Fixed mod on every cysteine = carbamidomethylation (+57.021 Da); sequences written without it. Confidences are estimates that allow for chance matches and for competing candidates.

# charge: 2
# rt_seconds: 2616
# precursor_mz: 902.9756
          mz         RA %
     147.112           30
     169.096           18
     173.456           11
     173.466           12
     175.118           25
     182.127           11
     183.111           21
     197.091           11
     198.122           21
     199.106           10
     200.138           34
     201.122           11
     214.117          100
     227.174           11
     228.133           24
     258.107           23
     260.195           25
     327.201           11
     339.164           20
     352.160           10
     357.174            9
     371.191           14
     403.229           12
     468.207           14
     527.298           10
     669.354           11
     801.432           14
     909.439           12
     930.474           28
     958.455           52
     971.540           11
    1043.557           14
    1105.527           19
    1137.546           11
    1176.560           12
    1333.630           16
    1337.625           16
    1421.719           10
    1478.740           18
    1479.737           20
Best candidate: VNIGSSFENRPMNVLK (90%)
Precursor error: +3.6 ppm
Bond coverage: 6 of 15
Order taken from the database: V1-N2, S5-E8, N9-V14
Annotation: 147.112 [y1] | 197.091 [b2-17] | 214.117 [b2] | 260.195 [y2] | 327.201 [b3] | 971.540 [y8] | 1421.719 [y12] | 1478.740 [y13] | 1479.737 [y13+i]

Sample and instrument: Recorded for this sample: organism: mouse gut microbiome with Escherichia coli spike-in; material: feces peptides spiked with E. coli peptides; treatment: 13C-labeled E. coli peptide spike-in; dose: 50 atom% 13C. Enzymatic digestion was performed using trypsin. Which instrument and fragmentation? Orbitrap Fusion and HCD.